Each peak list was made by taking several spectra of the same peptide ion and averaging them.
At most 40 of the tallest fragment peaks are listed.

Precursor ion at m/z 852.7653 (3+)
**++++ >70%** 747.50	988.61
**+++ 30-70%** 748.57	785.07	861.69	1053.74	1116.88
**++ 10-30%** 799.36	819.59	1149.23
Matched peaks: 747.50 (y6), 988.61 (y8 +QL), 785.07 (b13 2+), 1149.23 (b19 2+), 1116.88 (y19-H3PO4 2+), 799.36 (y13-H2O 2+ or y13-NH3 2+), 748.57 (y6 M+1)
Ranked matches:
1. IIKGDS[+79.9663]M[+15.9949]TREDLLQLLNEMLK	uncertain
2. IIKGDSM[+15.9949]T[+79.9663]REDLLQLLNEMLK	outside chance

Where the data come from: organism=Plasmodium falciparum. Precursors were fragmented using CID. The fragment scans are low resolution (about ±0.5 m/z).